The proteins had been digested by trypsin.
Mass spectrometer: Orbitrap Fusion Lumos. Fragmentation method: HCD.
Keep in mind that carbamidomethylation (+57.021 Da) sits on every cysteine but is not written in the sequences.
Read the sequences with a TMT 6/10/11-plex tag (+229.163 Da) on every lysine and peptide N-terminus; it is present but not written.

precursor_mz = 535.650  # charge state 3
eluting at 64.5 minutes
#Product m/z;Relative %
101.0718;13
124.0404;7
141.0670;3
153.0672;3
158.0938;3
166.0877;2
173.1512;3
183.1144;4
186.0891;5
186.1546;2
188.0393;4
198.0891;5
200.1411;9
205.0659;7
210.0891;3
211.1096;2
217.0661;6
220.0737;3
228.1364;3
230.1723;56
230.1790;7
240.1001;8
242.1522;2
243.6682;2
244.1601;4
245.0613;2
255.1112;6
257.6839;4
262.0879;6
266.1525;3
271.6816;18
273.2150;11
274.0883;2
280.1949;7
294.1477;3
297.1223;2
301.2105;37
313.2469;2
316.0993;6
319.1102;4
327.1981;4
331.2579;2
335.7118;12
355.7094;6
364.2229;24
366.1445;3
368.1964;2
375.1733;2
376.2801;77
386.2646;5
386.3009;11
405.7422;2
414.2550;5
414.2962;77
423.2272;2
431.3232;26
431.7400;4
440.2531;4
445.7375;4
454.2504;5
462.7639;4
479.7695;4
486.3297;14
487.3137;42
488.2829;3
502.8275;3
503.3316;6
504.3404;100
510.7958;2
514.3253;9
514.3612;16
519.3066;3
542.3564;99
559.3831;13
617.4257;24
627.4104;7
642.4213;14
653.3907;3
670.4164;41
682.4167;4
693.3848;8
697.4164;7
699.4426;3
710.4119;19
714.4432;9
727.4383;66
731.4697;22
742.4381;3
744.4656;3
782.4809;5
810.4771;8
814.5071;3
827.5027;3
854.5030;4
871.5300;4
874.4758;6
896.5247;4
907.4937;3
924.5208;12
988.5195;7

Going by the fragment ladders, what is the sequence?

A neutral mass of 1603.928 Da follows from the precursor at m/z 535.650 with charge 3+.

y ladder from the C-terminus, baseline water + proton = 19.018:
y1 376.2801: +357.2623 = K(+229.16)
y2 504.3404: +128.0603 = Q
y3 617.4257: +113.0853 = L/I
y4 731.4697: +114.0440 = N
Remainder from the last y ion to MH+: 873.47 = a stretch of undetermined residues

b ladder as read from the N-terminus, with a proton (1.007) as the base:
b1 301.2105: +300.2032 = A with the terminal +229.16
b2 414.2962: +113.0857 = L/I
b3 542.3564: +128.0602 = Q
b4 670.4164: +128.0600 = Q
b5 727.4383: +57.0219 = G
b6 874.4758: +147.0375 = M(+15.99)
b7 988.5195: +114.0437 = N
From the last b ion up to MH+ less water: 598.41 = a stretch of undetermined residues

The peptide that matches is ALQQGM(ox)NLQK, with a calculated mass of 1603.912 Da. Telling L from I takes more than these masses.

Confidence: 0.99
Ions assigned: 504.3404: y2, 542.3564: b3, 414.2962: b2, 376.2801: y1, 727.4383: b5, 230.1723: cleaved tag, 487.3137: y2-NH3, 670.4164: b4, 301.2105: b1, 617.4257: y3, 731.4697: y4, 710.4119: b5-NH3, 514.3612: a3, 642.4213: a4, 486.3297: y2-H2O, 101.0718: Q immonium, 924.5208: b7-CH4SO, 386.3009: a2, 273.2150: a1, 714.4432: y4-NH3, 200.1411: int(NL-CO), 810.4771: b6-CH4SO, 205.0659: int(GM(ox)), 988.5195: b7, 874.4758: b6, 262.0879: int(M(ox)N), 186.0891: int(QG), 319.1102: int(GM(ox)N), 244.1601: y2-NH3(2+), 871.5300: y6-CH4SO, 653.3907: b4-NH3, 699.4426: a5, 158.0938: int(QG-CO), 228.1364: int(NL), 814.5071: y5-CH4SO, 242.1522: int(LQ), 375.1733: int(M(ox)NL)